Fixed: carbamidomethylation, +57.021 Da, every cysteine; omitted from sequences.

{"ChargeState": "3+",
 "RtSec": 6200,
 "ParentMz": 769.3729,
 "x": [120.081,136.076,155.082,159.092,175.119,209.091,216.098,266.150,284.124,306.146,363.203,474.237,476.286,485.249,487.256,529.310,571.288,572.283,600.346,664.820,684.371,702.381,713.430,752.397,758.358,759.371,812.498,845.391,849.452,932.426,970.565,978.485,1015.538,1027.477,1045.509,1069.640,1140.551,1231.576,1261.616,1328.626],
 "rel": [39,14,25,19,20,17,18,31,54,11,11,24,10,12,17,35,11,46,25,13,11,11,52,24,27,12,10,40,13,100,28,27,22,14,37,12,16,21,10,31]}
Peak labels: y1 +R at 175.119 | y3 +FY at 485.249 | y4 +S at 572.283 | y5 +W at 758.358 | y6 +S at 845.391 | y7 +S at 932.426 | y8 +L at 1045.509 | y10 +GE at 1231.576 | y11 +P at 1328.626 | y11++ at 664.820 | b7 at 702.381 | b8 +F at 849.452 | b9 +E at 978.485 | b12 +PGE at 1261.616 | b2-H2O at 209.091 | b3-H2O at 306.146 | b5-H2O at 474.237 | b6-H2O at 571.288 | b7-H2O at 684.371 | int. PG at 155.082 | int. PPA at 266.150 | int. EPG at 284.124 | int. PPPA at 363.203 | int. PPAPL at 476.286 | int. PLFE at 487.256 | F immonium at 120.081 | Y immonium at 136.076 | W immonium at 159.092
Match: EPPPAPLFEPGELSSWSFYR [0.99]
PTMs: none
Elemental formula: C110H152N24O31
Monoisotopic mass: 2305.1055 Da
Precursor error: -3.8 ppm
Matched intensity: 72%
Bond coverage: 11 of 19
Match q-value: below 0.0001
Observed mass: 2305.097 Da
Stretches of unproven order: E1-L7, G11-E12, F18-Y19
Further peaks fit a co-eluting peptide: TNLNPSEVGDIVVGTVLAPGSIR (3+, m/z 770.09): b2 at 216.098 | y5 at 529.310 | y6 at 600.346 | y7 at 713.430 | y8 at 812.498 | y10 at 970.565 | y11 at 1069.640 | b11 at 1140.551

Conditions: Organism: Solanum lycopersicum. Sample details: strain: Micro-Tom; material: stamens from 10 mm floral buds. The protein sample was treated with trypsin for digestion. The mass spectrometer used for acquisition was Q Exactive.